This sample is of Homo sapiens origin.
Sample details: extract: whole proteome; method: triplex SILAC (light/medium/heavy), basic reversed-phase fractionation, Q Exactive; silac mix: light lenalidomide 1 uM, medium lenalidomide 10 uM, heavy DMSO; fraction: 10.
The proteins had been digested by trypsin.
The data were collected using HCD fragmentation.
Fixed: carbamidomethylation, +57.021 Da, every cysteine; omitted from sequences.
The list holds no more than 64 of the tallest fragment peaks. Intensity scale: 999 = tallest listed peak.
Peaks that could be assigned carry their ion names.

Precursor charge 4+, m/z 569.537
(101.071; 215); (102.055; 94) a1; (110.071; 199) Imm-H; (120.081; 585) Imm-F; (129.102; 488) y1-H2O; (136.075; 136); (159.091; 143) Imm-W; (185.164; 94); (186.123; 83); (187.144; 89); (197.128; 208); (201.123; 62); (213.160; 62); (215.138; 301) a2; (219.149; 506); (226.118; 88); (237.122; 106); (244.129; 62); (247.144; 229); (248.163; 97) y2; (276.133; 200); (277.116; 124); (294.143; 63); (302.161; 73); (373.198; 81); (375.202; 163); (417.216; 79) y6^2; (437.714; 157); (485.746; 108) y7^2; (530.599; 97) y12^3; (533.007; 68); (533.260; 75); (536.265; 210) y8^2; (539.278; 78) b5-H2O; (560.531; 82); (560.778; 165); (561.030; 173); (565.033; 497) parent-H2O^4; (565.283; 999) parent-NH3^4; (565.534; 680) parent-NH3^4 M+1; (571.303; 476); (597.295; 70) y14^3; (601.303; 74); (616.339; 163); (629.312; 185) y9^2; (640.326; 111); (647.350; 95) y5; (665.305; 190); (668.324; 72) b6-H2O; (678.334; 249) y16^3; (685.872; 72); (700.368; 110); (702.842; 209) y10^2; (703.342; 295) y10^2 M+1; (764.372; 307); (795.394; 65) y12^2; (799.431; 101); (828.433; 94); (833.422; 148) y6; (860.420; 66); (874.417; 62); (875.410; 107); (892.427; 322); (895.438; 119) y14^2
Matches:
- EIDKAEGKFWTHWNRETK	confident, 99%
Mods: none; Theoretical neutral mass: 2274.1182 Da; Explained intensity: 52%; Backbone bonds with an ion: 10 of 17; Species: Homo sapiens; Measured neutral mass: 2274.119 Da; Order taken from the database: E1-I2, D3-K4, A5-E6, G7-K8, N14-E16, T17-K18